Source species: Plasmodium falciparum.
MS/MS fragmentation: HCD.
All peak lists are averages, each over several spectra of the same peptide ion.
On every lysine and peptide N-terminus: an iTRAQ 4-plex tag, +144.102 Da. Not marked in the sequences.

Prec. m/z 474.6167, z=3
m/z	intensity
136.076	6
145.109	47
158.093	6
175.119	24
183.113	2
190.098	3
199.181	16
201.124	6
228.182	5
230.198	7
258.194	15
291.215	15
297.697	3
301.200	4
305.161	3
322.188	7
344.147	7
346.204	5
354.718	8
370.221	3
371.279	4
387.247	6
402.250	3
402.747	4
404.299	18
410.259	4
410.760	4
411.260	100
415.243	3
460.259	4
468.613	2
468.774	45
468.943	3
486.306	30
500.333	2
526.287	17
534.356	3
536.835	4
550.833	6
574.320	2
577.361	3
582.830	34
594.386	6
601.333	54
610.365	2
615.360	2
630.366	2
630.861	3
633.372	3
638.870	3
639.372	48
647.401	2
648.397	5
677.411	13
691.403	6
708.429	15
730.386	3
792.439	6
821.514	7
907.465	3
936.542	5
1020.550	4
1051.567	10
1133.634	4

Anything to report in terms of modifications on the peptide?
Modifications to report: none.

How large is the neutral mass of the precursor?
1420.828 Da, the result of (m/z minus 1.00728) times 3.

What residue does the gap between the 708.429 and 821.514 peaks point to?
Subtraction gives 113.085, which matches the residue mass of leucine or isoleucine (L/I) (113.084).

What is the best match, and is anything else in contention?
LIDDINKFR
Posterior probability: 99%

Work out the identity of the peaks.
145.109 [cleaved tag]; 158.093 [y1-17]; 175.119 [y1]; 230.198 [a1]; 258.194 [b1]; 297.697 [y3^2]; 305.161 [y2-17]; 322.188 [y2]; 344.147 [int IDD]; 346.204 [y4-17^2]; 354.718 [y4^2]; 371.279 [b2]; 387.247 [int NK]; 402.747 [y5-17^2]; 411.260 [y5^2]; 460.259 [y6-17^2]; 468.613 [p-18^3]; 468.774 [y6^2]; 468.943 [p-17^3]; 486.306 [b3]; 500.333 [int INK]; 526.287 [y7^2]; 550.833 [b7^2]; 574.320 [y8-17^2]; 577.361 [y3-17]; 582.830 [y8^2]; 594.386 [y3]; 601.333 [b4]; 615.360 [b8-18^2]; 647.401 [int INKF]; 691.403 [y4-17]; 708.429 [y4]; 821.514 [y5]; 936.542 [y6]; 1051.567 [y7]

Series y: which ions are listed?
y1, y2, y3, y4, y5, y6, y7 and y8.